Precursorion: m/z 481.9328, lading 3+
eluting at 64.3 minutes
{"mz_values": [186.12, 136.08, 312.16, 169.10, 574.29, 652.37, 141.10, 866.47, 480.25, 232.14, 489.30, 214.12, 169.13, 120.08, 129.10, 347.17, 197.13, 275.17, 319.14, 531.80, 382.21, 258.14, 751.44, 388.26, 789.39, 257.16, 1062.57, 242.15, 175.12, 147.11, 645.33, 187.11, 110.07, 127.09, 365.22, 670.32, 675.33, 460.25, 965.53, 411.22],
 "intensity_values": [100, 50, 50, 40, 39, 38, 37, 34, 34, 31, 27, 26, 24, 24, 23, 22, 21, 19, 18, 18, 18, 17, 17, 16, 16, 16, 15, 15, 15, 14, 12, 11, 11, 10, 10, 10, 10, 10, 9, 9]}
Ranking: {"NVPAPVDVYTIQK": "almost certain, 99%"}
PTMs: none; Elemental formula: C66H106N16O20; Precursor mass error: -0.2 ppm; Matched intensity: 75%; Backbone bonds with an ion: 10 of 12; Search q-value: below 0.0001; Protein match: Alveolin domain containing intermediate filament IMC12 (IMC12, A0A125YQN0); Taxon: Toxoplasma gondii; Observed mass: 1442.777 Da
Assigned peaks: y1 +K 147.11 | y2 +Q 275.17 | y3 +I 388.26 | y4 +T 489.30 | y5 +Y 652.37 | y6 +V 751.44 | y7 +D 866.47 | y8 +V 965.53 | y9 +P 1062.57 | y9++ 531.80 | b2 +NV 214.12 | b4 +PA 382.21 | y1-H2O 129.10 | y2-H2O 257.16 | y2-NH3 258.14 | a2 186.12 | internal PA-CO 141.10 | internal PA 169.10 | internal VP-CO 169.13 | internal VP 197.13 | internal IQ 242.15 | internal PVD 312.16 | internal VPAP 365.22 | internal PVDV 411.22 | internal PAPVD 480.25 | imm. Y 136.08

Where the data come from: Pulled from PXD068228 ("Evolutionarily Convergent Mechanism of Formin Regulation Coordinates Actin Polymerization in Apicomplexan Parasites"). The sample derives from Toxoplasma gondii ME49. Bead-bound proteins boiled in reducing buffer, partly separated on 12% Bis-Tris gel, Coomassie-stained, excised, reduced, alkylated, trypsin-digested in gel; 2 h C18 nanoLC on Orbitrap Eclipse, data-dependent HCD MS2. Recorded for this sample: strain: ME49; extract: in-gel tryptic digest. The digest was prepared with trypsin. Instrument | Orbitrap Eclipse.